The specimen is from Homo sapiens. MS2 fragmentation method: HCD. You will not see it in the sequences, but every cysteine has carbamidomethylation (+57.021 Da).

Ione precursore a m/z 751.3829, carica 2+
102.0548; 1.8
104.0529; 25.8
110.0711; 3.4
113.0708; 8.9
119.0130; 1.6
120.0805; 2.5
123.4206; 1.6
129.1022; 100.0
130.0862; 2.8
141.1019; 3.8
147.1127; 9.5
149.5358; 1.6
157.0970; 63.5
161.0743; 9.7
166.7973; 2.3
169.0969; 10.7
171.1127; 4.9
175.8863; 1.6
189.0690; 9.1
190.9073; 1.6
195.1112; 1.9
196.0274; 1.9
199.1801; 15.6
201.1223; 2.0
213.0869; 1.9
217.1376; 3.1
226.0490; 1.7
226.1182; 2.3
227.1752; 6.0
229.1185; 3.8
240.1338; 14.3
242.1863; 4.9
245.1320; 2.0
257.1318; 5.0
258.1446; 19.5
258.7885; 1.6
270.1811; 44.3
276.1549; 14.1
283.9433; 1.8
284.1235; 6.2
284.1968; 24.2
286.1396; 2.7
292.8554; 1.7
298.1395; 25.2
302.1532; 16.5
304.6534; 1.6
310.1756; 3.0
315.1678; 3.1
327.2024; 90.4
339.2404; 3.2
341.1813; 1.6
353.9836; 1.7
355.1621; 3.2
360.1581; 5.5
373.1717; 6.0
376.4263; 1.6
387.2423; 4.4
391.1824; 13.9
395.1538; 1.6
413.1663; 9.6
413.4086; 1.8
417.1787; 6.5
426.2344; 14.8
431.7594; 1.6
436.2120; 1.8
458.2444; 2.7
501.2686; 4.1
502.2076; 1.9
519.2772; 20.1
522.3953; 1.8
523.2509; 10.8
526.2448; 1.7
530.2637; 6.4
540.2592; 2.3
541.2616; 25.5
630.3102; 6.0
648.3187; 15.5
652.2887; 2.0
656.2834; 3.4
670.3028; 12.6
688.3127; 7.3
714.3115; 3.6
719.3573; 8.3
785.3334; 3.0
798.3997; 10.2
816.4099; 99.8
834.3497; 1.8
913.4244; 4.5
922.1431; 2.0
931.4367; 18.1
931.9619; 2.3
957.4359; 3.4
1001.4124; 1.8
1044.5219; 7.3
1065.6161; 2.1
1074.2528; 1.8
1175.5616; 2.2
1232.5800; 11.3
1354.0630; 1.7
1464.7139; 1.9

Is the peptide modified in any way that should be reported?
Yes, as follows: carbamylation on the N-terminus.

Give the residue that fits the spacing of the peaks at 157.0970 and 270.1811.
Taking the difference yields 113.0841, in agreement with leucine or isoleucine (L/I), residue mass 113.0841.

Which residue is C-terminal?
Lysine [K].

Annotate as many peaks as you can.
147.1127: y1 +K; 276.1549: y2 +E; 391.1824: y3 +D; 519.2772: y4 +K; 648.3187: y5 +E; 719.3573: y6 +A; 816.4099: y7 +P; 931.4367: y8 +D; 1044.5219: y9 +L; 1175.5616: y10 +M; 1232.5800: y11 +G; 157.0970: b1 +[Carbamyl]-L; 270.1811: b2 +L; 327.2024: b3 +G; 458.2444: b4 +M; 130.0862: y1-NH3; 258.1446: y2-H2O; 373.1717: y3-H2O; 501.2686: y4-H2O; 630.3102: y5-H2O; 798.3997: y7-H2O; 913.4244: y8-H2O; 129.1022: a1; 242.1863: a2; 141.1019: internal PA-CO; 161.0743: internal GM-CO; 169.0969: internal PA; 171.1127: internal LG; 189.0690: internal GM; 201.1223: internal LD-CO; 213.0869: internal DP; 217.1376: internal ML-CO; 229.1185: internal LD; 245.1320: internal ML; 284.1235: internal DPA; 298.1395: internal PAE; 302.1532: internal LGM; 360.1581: internal MLD; 413.1663: internal DPAE; 417.1787: internal GMLD; 426.2344: internal PAEK; 541.2616: internal PAEKD; 670.3028: internal PAEKDE; 102.0548: Imm-E; 104.0529: Imm-M

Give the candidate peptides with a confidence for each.
[Carbamyl]-LLGMLDPAEKDEK (99%)

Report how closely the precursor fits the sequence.
Expected m/z 751.3820; deviation +1.2 ppm.

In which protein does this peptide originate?
Peroxiredoxin-6 (PRDX6, P30041), residues 113 to 125.